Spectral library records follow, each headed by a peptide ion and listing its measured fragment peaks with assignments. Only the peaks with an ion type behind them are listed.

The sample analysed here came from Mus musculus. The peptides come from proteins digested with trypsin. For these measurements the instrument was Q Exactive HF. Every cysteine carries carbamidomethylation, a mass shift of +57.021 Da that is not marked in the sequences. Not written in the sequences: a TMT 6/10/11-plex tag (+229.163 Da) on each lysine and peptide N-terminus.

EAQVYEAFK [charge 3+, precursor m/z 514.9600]
101.072 22 immonium Q
102.055 79 immonium E
120.081 277 immonium F
136.076 930 immonium Y
230.170 254 intact tag
262.176 14 y2²⁺
265.118 51 internal YE-CO
293.113 63 internal YE
331.218 52 a1
359.213 191 b1
376.276 414 y1
402.255 53 a2
412.240 12 b2-H2O
430.250 293 b2
523.345 300 y2
530.314 178 a3
557.306 47 y7²⁺
558.309 999 b3
594.382 229 y3
629.383 141 a4
640.349 13 b4-NH3
657.378 408 b4
705.414 49 y4-H2O
723.425 106 y4
792.446 24 a5
820.441 56 b5
886.488 20 y5
949.484 25 b6
Match probability: 99%

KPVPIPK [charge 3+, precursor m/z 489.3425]
169.134 78 internal PV-CO
183.149 120 internal PI-CO
197.129 51 internal PV
211.145 24 internal PI
230.170 637 intact tag
237.168 28 y2²⁺
294.218 180 b1²⁺
342.744 108 b2²⁺
376.276 169 y1
392.279 321 b3²⁺
455.319 29 y2-H2O
473.329 999 y2
497.347 28 b5²⁺
559.434 49 a1
586.416 33 y3
587.429 164 b1
683.466 138 y4
755.556 50 a3
783.550 79 b3
879.588 35 y6
Match probability: 98%

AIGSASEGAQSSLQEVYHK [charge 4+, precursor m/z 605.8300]
101.072 344 immonium Q
102.056 252 immonium E
110.072 552 immonium H
136.076 186 immonium Y
199.072 117 internal SE-H2O
201.124 73 internal SL
216.098 63 internal QS
217.082 81 internal SE
230.171 999 intact tag
242.150 82 internal LQ
257.171 85 y2²⁺
258.109 75 internal QE
273.212 71 a1
301.207 140 b1
376.276 750 y1
414.291 123 b2
471.314 212 b3
513.338 373 y2
540.336 135 b4-H2O
558.347 309 b4
629.384 246 b5
676.399 305 y3
688.417 63 a6
698.405 117 b6-H2O
715.390 98 y10-H2O²⁺
716.414 130 b6
775.469 114 y4
902.475 87 b8
904.507 68 y5
Match probability: 99%

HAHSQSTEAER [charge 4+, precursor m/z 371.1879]
101.072 115 immonium Q
102.056 317 immonium E
110.072 999 immonium H
112.088 42 immonium R-NH3
158.093 201 y1-NH3
173.092 139 internal EA-CO
175.119 822 y1
183.077 45 internal EA-H2O
184.119 42 b1²⁺
201.088 97 internal EA
216.098 74 internal SQ
225.098 43 internal HS
230.171 214 intact tag
286.151 120 y2-H2O
287.136 102 y2-NH3
288.166 584 b3²⁺
304.162 285 y2
322.678 317 b4-H2O²⁺
331.682 269 b4²⁺
339.234 115 a1
367.229 513 b1
375.199 631 y3
386.707 132 b5-H2O²⁺
395.712 136 b5²⁺
410.271 109 a2
430.223 123 b6-H2O²⁺
438.267 714 b2
486.230 275 y4-H2O
504.243 294 y4
547.331 87 a3
575.326 231 b3
644.343 36 b4-H2O
662.358 49 b4
Match probability: 99%